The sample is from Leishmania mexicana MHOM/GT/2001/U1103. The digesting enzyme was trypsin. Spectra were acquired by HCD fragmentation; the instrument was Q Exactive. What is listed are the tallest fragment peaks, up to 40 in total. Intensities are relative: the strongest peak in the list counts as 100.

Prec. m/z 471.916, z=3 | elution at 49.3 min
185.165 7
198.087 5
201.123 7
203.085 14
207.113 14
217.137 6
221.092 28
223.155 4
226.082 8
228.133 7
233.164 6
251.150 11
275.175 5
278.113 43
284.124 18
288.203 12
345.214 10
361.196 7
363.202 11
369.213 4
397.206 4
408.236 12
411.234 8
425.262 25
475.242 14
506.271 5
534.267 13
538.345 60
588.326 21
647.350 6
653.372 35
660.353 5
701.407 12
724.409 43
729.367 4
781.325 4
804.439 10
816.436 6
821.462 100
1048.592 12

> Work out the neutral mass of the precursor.
Evaluating 3 × (m/z − 1.00728) gives 1412.726 Da.

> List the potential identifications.
#1 MAYGGLPADIHIR, probability 99%

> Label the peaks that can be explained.
203.085 is b2, 221.092 is internal-YG, 223.155 is internal-IH-CO, 228.133 is internal-GGL, 251.150 is internal-IH, 278.113 is internal-YGG, 284.124 is internal-PAD, 288.203 is y2, 397.206 is internal-LPAD, 408.236 is y3-NH3, 411.234 is y7^2, 425.262 is y3, 534.267 is internal-PADIH, 538.345 is y4, 647.350 is internal-PADIHI, 653.372 is y5, 724.409 is y6, 804.439 is y7-NH3, 821.462 is y7, 1048.592 is y10